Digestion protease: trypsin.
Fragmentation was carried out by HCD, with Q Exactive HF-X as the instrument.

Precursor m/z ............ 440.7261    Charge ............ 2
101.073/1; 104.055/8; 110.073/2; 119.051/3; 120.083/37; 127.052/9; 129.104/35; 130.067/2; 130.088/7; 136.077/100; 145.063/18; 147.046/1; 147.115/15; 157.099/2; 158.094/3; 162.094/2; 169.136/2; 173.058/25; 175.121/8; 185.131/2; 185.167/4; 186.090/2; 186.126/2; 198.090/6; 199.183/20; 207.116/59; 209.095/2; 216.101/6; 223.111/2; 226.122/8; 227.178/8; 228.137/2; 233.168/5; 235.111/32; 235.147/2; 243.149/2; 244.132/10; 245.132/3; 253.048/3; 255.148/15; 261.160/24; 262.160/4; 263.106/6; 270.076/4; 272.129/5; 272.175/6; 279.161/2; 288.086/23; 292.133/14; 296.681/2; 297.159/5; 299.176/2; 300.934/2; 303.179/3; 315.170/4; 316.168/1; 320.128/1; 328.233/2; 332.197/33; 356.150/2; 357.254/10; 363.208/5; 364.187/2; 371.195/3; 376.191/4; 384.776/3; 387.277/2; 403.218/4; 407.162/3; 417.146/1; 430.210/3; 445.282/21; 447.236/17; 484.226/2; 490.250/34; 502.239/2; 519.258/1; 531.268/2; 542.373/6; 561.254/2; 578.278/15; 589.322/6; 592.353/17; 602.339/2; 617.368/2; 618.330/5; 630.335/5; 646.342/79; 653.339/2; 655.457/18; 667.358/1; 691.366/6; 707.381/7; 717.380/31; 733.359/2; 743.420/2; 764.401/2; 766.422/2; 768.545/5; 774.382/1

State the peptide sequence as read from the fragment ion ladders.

The neutral mass calculated from the precursor m/z 440.7261 and charge 2+ is 879.438 Da.

y-ion ladder, read starting at the C-terminus, from H2O plus a proton (19.018):
y1 175.121: +156.103 = R
y2 272.175: +97.054 = P
y3 403.218: +131.043 = M
y4 490.250: +87.032 = S
y5 589.322: +99.072 = V
y6 646.342: +57.020 = G
y7 717.380: +71.038 = A
Going from the last y ion to the whole peptide (MH+): 163.06 = Y

b fragments, read from the N-terminus, starting with one proton (1.007):
b2 235.111: +234.104 = a mass that would fit A + Y, or F + S, or H + P
b3 292.133: +57.022 = G

The assignment is YAGVSMPR, and calculation gives its mass as 879.427 Da.

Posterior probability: 0.99
Ion assignments: immonium M = 104.055 | internal GV-CO = 129.104 | immonium Y = 136.077 | internal GV = 157.099 | y1-NH3+ = 158.094 | y1+ = 175.121 | a2+ = 207.116 | internal GVS-H2O = 226.122 | internal AGV = 228.137 | b2+ = 235.111 | internal GVS = 244.132 | y2-NH3+ = 255.148 | y2+ = 272.175 | b3+ = 292.133 | internal AGVS = 315.170 | y3+ = 403.218 | y4+ = 490.250 | y5+ = 589.322 | y6+ = 646.342 | y7+ = 717.380